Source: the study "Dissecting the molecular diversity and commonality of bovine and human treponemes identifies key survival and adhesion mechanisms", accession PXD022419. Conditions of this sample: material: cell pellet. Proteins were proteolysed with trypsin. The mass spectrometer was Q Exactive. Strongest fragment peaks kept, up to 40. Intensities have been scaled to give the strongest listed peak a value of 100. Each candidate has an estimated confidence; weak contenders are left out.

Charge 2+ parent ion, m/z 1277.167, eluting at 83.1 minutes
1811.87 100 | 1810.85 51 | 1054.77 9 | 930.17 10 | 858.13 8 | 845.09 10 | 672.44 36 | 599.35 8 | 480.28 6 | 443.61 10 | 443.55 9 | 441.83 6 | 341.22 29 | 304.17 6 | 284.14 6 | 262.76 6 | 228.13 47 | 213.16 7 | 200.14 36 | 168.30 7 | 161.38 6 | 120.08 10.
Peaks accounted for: 120.08 -> immonium F; 200.14 -> a2; 213.16 -> int(LV); 228.13 -> b2; 341.22 -> b3; 480.28 -> b5-NH3; 672.44 -> y6; 1810.85 -> y15; 1811.87 -> y15 M+1
Top candidate: NILVGFVPWNGYNYEDAILISR
ID confidence: low, 60%
Neutral mass: 2552.319 Da